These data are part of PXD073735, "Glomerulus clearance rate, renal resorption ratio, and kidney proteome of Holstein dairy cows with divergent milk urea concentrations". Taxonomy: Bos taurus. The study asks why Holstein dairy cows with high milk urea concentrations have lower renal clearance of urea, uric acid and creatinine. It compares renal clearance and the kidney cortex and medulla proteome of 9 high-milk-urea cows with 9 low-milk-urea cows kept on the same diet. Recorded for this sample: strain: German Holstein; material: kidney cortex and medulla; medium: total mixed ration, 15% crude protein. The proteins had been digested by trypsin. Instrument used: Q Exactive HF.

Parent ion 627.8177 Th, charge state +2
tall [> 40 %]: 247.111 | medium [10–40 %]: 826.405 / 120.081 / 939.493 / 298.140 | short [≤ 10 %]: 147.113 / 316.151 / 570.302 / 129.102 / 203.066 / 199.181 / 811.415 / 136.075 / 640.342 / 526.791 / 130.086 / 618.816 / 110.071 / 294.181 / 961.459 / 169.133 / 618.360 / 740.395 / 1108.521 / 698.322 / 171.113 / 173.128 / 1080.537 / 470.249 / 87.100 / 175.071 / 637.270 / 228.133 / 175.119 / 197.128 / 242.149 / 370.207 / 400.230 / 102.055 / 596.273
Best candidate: DSLLGEPGLGFK + a sodium ion in place of a proton (+21.982 Da) (site open) - highly likely
Protein match: Short-chain specific acyl-CoA dehydrogenase, mitochondrial (ACADS, Q3ZBF6)
Species: Bos taurus
Measured neutral mass: 1253.621 Da
Annotation: 120.08 (imm F), 129.10 (y1-H2O), 130.09 (y1-NH3), 147.11 (y1), 171.11 (internal LG), 175.07 (a2), 203.07 (b2), 228.13 (internal GLG), 294.18 (y2), 298.14 (b3-H2O), 316.15 (b3), 470.25 (y9^2), 526.79 (y10^2), 570.30 (y11^2), 618.36 (y6), 618.82 (parent-H2O^2), 826.41 (y8), 939.49 (y9), 961.46 (b10), 1080.54 (a11), 1108.52 (b11)